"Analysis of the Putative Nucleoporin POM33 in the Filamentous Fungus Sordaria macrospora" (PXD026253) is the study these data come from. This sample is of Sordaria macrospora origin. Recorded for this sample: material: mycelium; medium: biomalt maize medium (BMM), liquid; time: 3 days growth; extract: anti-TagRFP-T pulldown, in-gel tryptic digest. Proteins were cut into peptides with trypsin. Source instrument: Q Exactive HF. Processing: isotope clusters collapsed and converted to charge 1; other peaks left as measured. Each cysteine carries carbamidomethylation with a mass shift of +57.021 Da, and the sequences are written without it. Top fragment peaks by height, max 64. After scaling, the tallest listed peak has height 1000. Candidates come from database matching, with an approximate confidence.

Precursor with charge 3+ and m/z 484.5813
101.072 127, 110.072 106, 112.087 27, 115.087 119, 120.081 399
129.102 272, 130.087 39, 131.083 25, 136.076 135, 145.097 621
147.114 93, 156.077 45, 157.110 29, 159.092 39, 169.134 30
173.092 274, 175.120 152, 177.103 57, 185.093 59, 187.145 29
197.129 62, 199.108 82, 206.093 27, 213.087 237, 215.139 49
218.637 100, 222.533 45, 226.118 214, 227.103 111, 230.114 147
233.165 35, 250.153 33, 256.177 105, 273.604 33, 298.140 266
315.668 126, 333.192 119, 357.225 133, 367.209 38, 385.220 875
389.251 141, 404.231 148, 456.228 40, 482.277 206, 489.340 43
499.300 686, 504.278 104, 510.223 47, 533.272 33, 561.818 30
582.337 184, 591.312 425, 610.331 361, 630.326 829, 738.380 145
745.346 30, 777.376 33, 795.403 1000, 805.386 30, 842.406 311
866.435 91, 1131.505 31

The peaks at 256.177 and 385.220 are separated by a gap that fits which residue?
Observed 129.043, residue mass 129.043, matched to glutamate (E).

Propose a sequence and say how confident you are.
RVEPQPDPEAWK, very high

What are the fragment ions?
101.072 = immonium Q, 112.087 = immonium R-NH3, 120.081 = b2-NH3^2, 129.102 = y1-H2O, 130.087 = y1-NH3, 147.114 = y1, 159.092 = immonium W, 256.177 = b2, 298.140 = internal PEA, 315.668 = y5^2, 333.192 = y2, 357.225 = a3, 367.209 = b3-H2O, 385.220 = b3, 404.231 = y3, 482.277 = b4, 510.223 = internal PDPEA, 533.272 = y4, 582.337 = a5, 610.331 = b5, 630.326 = y5, 745.346 = y6, 805.386 = b7-NH3, 842.406 = y7

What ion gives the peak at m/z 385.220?
That peak, m/z 385.220, is b3: the first 3 residues (RVE), charge 1+.

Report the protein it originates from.
Uncharacterized protein (SMACR_01839, A0A8S9A0M4), residues 332 to 343.